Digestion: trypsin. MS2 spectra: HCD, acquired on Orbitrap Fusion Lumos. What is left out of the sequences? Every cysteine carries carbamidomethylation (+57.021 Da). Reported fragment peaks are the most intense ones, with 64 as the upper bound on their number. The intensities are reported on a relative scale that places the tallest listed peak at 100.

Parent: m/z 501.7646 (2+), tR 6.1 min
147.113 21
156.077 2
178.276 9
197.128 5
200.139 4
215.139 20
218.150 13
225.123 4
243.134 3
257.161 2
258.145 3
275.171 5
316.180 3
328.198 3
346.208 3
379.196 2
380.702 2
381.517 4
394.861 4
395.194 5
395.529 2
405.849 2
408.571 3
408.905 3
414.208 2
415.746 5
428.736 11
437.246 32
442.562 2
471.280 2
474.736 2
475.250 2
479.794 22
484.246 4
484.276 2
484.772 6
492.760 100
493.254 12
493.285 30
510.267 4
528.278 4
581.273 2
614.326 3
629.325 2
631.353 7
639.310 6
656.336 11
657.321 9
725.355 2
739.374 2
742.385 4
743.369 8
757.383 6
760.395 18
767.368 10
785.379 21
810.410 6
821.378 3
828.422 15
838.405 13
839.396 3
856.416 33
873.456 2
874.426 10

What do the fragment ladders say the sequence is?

The precursor has m/z 501.7646 and charge 2+, which gives a neutral mass of 1001.515 Da.

The y ions, taken from the C-terminus, build up from water plus a proton (19.018):
y1 147.113: +128.095 = K
y2 218.150: +71.037 = A
y3 346.208: +128.058 = Q
y4 475.250: +129.042 = E
y5 631.353: +156.103 = R
y6 760.395: +129.042 = E
End of the y ladder to MH+: 242.13 = perhaps E + L/I, or K + N (order unknown)

b ladder from the N-terminus, baseline proton = 1.007:
b2 243.134: +242.127 = perhaps E + L/I, or K + N (order unknown)
b4 528.278: +285.144 = perhaps E + R, or V + W (order unknown)
b5 657.321: +129.043 = E
b6 785.379: +128.058 = Q
b7 856.416: +71.037 = A
Step from the final b ion to the whole peptide (MH+ - H2O): 128.10 = K

Result: [gap 242.127]EREQAK, incomplete where a mass is shown.

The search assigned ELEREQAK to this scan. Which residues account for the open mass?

- EL: calculated 242.127, observed 242.127
Whole peptide: calculated 1001.514 Da, measured 1001.515.

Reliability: 0.99
Assignments: 492.76 precursor-H2O++, 856.42 b7+, 437.25 y7++, 147.11 y1+, 785.38 b6+, 215.14 a2+, 760.40 y6+, 828.42 a7+, 218.15 y2+, 838.41 b7-H2O+, 493.25 precursor-NH3++, 767.37 b6-H2O+, 657.32 b5+, 743.37 y6-NH3+, 631.35 y5+, 639.31 b5-H2O+, 757.38 a6+, 200.14 y2-H2O+, 742.39 y6-H2O+, 225.12 b2-H2O+, 528.28 b4+, 510.27 b4-H2O+, 839.40 b7-NH3+, 346.21 y3+, 614.33 y5-NH3+, 243.13 b2+, 328.20 y3-H2O+, 316.18 y5++, 475.25 y4+, 380.70 y6++, 629.33 a5+, 414.21 int(REQ)